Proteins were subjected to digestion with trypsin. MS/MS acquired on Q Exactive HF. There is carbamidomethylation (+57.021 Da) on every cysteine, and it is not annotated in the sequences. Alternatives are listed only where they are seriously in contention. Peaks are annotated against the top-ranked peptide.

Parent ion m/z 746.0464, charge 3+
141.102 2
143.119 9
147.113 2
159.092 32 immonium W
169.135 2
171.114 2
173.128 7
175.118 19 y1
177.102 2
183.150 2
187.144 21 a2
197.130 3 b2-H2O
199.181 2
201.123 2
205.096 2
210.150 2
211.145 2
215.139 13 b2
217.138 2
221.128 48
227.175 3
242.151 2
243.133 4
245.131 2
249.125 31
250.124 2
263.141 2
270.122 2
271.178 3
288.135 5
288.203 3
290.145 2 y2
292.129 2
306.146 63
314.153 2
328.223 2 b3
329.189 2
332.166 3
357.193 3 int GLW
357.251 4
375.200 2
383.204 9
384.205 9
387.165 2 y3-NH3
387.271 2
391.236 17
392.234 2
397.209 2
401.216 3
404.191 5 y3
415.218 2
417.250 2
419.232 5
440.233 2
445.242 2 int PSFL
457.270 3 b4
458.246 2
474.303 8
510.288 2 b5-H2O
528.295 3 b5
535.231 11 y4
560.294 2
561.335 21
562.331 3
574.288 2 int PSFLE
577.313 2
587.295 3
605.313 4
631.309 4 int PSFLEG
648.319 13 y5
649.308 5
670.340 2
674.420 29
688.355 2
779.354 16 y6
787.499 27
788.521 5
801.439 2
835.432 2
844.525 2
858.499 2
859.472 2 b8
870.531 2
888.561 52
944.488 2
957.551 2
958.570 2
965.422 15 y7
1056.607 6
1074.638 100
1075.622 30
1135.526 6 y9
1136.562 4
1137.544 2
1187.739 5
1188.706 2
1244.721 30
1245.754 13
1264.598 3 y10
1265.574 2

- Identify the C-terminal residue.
  R (arginine).

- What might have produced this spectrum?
  TIIEAPSFLEGLWMIMNDR
Certainty: high, 99%
Could also be: nothing close
Probable second peptide in the scan: TFGIWTLLSSVIR [z=2] - b2 249.125, y2 288.203, b3 306.146, y3 387.271, b4 419.232, y4 474.303, y5 561.335, b5 605.313, y6 674.420, y7 787.499, y9 1074.638